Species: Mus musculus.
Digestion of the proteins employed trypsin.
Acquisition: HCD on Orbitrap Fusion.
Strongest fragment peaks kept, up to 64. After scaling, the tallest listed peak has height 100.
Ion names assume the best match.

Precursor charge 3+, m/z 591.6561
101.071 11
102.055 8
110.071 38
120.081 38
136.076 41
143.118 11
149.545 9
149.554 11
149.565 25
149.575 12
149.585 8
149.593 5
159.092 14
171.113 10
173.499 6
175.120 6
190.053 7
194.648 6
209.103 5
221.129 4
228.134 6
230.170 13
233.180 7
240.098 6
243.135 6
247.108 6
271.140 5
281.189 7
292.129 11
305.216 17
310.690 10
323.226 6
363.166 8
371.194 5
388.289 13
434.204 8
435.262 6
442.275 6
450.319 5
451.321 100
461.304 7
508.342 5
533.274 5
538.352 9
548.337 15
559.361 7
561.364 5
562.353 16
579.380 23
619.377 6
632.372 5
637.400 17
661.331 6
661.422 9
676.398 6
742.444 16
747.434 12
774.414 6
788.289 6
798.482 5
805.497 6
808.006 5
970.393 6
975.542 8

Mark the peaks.
451.321 y_1 +K[+304.2071], 579.380 y_2 +Q, 742.444 y_3 +Y, 171.113 b_2 +VA, 228.134 b_3 +G, 533.274 b_6 +YAA, 661.331 b_7 +Q, 774.414 b_8 +L, 562.353 y_2-NH3, 143.118 a_2, 271.140 internal-AAQ, 292.129 internal-AGY, 363.166 internal-AGYA, 371.194 internal-QLE, 434.204 internal-YAAQ, 101.071 imm Q, 102.055 imm E, 136.076 imm Y, 305.216 intact tag

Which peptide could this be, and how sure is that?
VAGYAAQLEQYQK[+304.2071] [very high, 99%]